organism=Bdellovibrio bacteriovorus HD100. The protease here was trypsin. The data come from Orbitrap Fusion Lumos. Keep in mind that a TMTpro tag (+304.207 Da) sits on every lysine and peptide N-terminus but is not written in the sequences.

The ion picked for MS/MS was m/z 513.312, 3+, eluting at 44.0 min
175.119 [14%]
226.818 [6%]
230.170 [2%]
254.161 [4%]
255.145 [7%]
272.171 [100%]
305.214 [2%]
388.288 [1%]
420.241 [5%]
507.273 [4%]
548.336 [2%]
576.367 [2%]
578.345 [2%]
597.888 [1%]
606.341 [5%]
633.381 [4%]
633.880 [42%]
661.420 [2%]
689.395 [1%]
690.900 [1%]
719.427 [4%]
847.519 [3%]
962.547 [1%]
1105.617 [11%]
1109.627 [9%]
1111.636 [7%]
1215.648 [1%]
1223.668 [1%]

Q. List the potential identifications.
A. DSVIKDPR
Certainty: 0.99

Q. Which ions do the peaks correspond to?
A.
  272.171 y2
  633.880 b6^2+
  175.119 y1
  255.145 y2-NH3
  606.341 b3
  420.241 b1
  507.273 b2
  719.427 b4
  254.161 y2-H2O
  548.336 int KD
  576.367 b5^2+
  578.345 a3
  305.214 cleaved tag
  661.420 int IKD

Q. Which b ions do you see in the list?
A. b1, b2, b3, b4, b5 and b6.

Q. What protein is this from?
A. Galactokinase (lmbP, Q6MP39), residues 215 to 222.

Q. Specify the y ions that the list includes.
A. y1 and y2.

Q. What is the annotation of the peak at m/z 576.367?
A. The peak at m/z 576.367 is assigned to b5^2+, which represents the first 5 residues (DSVIK), charge 2+.